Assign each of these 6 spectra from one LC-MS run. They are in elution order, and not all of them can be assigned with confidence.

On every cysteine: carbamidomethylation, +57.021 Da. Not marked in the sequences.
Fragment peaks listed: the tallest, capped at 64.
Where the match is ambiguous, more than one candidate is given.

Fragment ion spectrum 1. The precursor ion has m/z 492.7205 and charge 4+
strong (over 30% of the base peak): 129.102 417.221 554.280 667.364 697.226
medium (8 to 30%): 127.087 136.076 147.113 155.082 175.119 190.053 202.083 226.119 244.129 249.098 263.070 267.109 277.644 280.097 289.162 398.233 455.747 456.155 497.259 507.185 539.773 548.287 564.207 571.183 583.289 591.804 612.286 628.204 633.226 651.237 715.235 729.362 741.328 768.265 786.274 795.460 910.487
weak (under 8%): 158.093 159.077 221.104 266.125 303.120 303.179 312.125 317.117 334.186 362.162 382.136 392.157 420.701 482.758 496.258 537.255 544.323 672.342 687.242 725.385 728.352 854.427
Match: [Carbamyl]-M[Oxidation]EHNGSASNADKIHQNR (confidence 0.90)
Molecular formula: C76H122N30O30S
Explained intensity: 48%
Order taken from the database: M1-A7, N9-A10
Labelled peaks:
ion	m/z
y1	175.119
y2	289.162
y3	417.221
y4	554.280
y4 2+	277.644
y5	667.364
y5 2+	334.186
y6	795.460
y6 2+	398.233
y7	910.487
y7 2+	455.747
y9 2+	548.287
y10 2+	591.804
y1-NH3	158.093
y4-NH3	537.255
y9-NH3 2+	539.773
y10-NH3 2+	583.289
int SA	159.077
int SN	202.083
int DK	244.129
int EH-H2O	249.098
int HQ	266.125
int EH	267.109

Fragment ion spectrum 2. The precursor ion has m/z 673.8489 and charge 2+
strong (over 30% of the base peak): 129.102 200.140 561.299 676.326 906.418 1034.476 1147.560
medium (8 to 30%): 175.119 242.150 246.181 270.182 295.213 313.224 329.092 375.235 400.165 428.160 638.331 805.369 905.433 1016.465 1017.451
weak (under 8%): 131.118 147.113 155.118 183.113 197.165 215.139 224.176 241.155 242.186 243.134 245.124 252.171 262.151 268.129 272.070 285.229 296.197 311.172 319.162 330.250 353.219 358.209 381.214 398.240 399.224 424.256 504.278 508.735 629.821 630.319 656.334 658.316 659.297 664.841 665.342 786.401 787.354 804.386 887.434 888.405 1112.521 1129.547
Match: AKLQTEN[Deamidated]GELSR (confidence 0.99)
Molecular formula: C55H95N17O22
Explained intensity: 64%
Order taken from the database: none
Labelled peaks:
ion	m/z
y1	175.119
y2	262.151
y3	375.235
y4	504.278
y5	561.299
y6	676.326
y7	805.369
y8	906.418
y9	1034.476
y10	1147.560
y11 2+	638.331
b2	200.140
b3	313.224
b7	786.401
y2-NH3	245.124
y3-NH3	358.209
y6-H2O	658.316
y6-NH3	659.297
y7-H2O	787.354
y8-H2O	888.405
y9-H2O	1016.465
y9-NH3	1017.451
y9-H2O 2+	508.735
y10-H2O	1129.547
y11-NH3 2+	629.821
b2-NH3	183.113
b3-H2O	295.213
b3-NH3	296.197
b4-NH3	424.256
a3	285.229
precursor-H2O 2+	664.841
precursor-NH3 2+	665.342
int EL-CO	215.139
int LQ	242.150
int KL	242.186
int EL	243.134

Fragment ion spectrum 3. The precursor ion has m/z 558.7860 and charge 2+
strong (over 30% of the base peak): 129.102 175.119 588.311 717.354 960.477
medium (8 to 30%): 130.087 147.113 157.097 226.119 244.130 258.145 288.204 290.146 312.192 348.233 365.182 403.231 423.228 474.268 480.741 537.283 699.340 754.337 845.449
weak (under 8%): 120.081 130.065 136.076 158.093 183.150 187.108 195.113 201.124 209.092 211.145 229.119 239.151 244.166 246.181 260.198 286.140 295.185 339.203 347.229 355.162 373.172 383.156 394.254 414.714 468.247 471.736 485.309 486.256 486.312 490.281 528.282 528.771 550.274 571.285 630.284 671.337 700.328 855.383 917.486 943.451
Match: [Carbamyl]-LDKENALDR (confidence 0.50); alternatively [Carbamyl]-LDKENAIDR (confidence 0.50)
These differ only by I and L, which have the same mass.
Labelled peaks (first sequence):
ion	m/z
y1	175.119
y2	290.146
y3	403.231
y4	474.268
y5	588.311
y6	717.354
y7	845.449
y7 2+	423.228
y8	960.477
y8 2+	480.741
b1	157.097
y1-NH3	158.093
y5-NH3	571.285
y6-H2O	699.340
y6-NH3	700.328
y7-NH3 2+	414.714
y8-NH3	943.451
a1	129.102
a2	244.130
precursor-NH3 2+	550.274
int LD-CO	201.124
int LD	229.119
int KE	258.145
int DKE-H2O	355.162
int DKE	373.172

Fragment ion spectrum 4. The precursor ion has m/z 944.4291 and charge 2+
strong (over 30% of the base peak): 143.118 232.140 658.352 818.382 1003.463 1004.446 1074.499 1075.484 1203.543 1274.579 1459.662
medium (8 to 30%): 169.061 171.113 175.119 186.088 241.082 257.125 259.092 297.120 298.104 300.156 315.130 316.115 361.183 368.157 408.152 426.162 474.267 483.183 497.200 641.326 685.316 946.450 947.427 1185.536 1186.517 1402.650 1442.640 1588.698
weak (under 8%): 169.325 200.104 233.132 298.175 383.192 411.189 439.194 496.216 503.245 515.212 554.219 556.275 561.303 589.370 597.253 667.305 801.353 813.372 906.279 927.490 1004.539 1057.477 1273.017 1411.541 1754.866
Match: GLEEGQAQAGQ[Deamidated]CPSLEGR (confidence 0.95)
Molecular formula: C75H122N24O31S
Explained intensity: 80%
Order taken from the database: G1-L2
Labelled peaks:
ion	m/z
y1	175.119
y2	232.140
y3	361.183
y4	474.267
y5	561.303
y6	658.352
y7	818.382
y8	947.427
y9	1004.446
y10	1075.484
y11	1203.543
y12	1274.579
y13	1402.650
y14	1459.662
y15	1588.698
b2	171.113
b3	300.156
b7	685.316
b8	813.372
y6-NH3	641.326
y7-NH3	801.353
y10-H2O	1057.477
y11-H2O	1185.536
y11-NH3	1186.517
y14-NH3	1442.640
b4-H2O	411.189
b6-NH3	597.253
b7-H2O	667.305
a2	143.118
int GQ	186.088
int QA	200.104
int EE-H2O	241.082
int GQA	257.125
int EE	259.092
int EGQ-H2O	297.120
int EEG-H2O	298.104
int PSL	298.175
int EGQ	315.130
int EEG	316.115

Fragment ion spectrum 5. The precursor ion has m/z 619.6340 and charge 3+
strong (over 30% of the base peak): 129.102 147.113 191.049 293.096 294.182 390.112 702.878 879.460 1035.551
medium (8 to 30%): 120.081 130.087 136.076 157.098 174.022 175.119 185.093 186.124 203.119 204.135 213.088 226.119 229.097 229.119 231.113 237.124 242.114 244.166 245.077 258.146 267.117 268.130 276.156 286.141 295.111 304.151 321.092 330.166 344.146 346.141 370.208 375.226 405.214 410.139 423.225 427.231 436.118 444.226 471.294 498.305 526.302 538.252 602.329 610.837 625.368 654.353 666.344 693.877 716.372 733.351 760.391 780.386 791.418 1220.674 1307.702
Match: [Carbamyl]-M[Oxidation]FDPSGKGVVNKDEFK (confidence 0.99)
Molecular formula: C81H125N21O27S
Explained intensity: 49%
Order taken from the database: G6-K7, G8-V9
Labelled peaks:
ion	m/z
y1	147.113
y2	294.182
y3	423.225
y4	538.252
y5	666.344
y6	780.386
y7	879.460
y9	1035.551
y11	1220.674
y11 2+	610.837
y12	1307.702
y12 2+	654.353
y13 2+	702.878
y14 2+	760.391
b1	191.049
y1-H2O	129.102
y1-NH3	130.087
y3-H2O	405.214
y11-NH3 2+	602.329
y13-H2O 2+	693.877
int PSG	242.114
int PSGK	370.208
int PSGKG	427.231
int PSGKGV	526.302
F immonium	120.081

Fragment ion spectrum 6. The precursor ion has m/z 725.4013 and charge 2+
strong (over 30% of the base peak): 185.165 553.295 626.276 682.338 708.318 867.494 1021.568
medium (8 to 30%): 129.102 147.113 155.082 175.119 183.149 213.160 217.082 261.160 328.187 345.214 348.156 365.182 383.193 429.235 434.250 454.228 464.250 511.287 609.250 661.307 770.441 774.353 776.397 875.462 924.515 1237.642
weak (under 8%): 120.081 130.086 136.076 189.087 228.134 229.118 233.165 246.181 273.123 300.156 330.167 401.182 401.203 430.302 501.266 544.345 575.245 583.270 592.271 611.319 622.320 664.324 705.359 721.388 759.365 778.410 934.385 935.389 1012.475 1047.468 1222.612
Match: VLDTPGPPQ[Deamidated]NLAVK (confidence 0.90); alternatively VLDTPGPPQN[Deamidated]LAVK (confidence 0.05)
Localization is not certain.
Molecular formula: C65H108N16O21
Explained intensity: 49%
Order taken from the database: V1-L2, P8-Q9, L11-A12
Labelled peaks (first sequence):
ion	m/z
y1	147.113
y2	246.181
y4	430.302
y5	544.345
y7	770.441
y8	867.494
y8 2+	434.250
y9	924.515
y10	1021.568
y10 2+	511.287
y12	1237.642
b2	213.160
b3	328.187
b4	429.235
y1-H2O	129.102
y1-NH3	130.086
y11-NH3 2+	553.295
a2	185.165
int PG	155.082
int DT-CO	189.087
int DT	217.082
int NL	228.134
int LD	229.118
int LDT	330.167
int PQ[Deamidated]NL	454.228
int PGPPQ[Deamidated]N	592.271
int PPQ[Deamidated]NLA	622.320

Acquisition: Biological source: Homo sapiens. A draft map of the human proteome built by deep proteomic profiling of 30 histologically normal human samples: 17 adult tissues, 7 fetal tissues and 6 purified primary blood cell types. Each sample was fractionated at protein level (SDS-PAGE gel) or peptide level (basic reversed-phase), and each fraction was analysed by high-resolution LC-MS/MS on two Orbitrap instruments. The peptides come from proteins digested with trypsin. Fragmentation type: HCD.